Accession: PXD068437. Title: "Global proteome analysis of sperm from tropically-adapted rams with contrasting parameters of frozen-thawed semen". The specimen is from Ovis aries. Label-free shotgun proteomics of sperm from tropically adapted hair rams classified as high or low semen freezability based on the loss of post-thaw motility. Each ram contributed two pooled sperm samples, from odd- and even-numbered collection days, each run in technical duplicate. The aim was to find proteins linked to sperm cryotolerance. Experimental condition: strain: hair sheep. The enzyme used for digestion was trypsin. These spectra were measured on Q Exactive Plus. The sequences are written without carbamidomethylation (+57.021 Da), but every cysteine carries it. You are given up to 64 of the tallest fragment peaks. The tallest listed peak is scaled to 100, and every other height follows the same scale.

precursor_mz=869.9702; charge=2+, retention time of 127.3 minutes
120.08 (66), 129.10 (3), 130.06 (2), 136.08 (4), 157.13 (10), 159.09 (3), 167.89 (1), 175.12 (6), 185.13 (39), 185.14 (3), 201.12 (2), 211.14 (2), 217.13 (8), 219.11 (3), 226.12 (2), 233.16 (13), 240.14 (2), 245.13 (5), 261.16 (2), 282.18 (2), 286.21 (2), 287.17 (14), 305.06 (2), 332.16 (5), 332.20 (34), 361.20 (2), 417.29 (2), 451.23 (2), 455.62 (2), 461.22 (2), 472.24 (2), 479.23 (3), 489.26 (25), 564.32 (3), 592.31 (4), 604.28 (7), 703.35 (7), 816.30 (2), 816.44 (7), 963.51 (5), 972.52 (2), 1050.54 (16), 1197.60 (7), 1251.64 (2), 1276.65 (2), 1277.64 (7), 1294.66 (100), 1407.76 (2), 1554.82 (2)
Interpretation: IAFIPFSFLVDQWR
ID confidence: very high
Could also be: -
Modifications: none; Monoisotopic mass: 1737.9243 Da; Matched intensity: 87%; Backbone bonds with an ion: 12 of 13; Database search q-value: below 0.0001; Precursor neutral mass: 1737.926 Da; Residues the ladder does not order: I1-A2
Annotation: 1294.66 is y(10)+, 120.08 is imm(F), 185.13 is b(2)+, 332.20 is b(3)+, 489.26 is y(3)+, 1050.54 is y(8)+, 233.16 is internal FI-CO, 157.13 is a(2)+, 217.13 is internal PF-CO, 1197.60 is y(9)+, 703.35 is y(5)+, 604.28 is y(4)+, 1277.64 is y(10)-NH3+, 816.44 is y(6)+, 175.12 is y(1)+, 963.51 is y(7)+, 332.16 is internal PFS, 245.13 is internal PF, 479.23 is internal PFSF, 219.11 is internal AF, 159.09 is imm(W), 1407.76 is y(11)+, 261.16 is internal FI, 1554.82 is y(12)+, 361.20 is y(2)+, 1276.65 is y(10)-H2O+, 211.14 is internal IP, 472.24 is y(3)-NH3+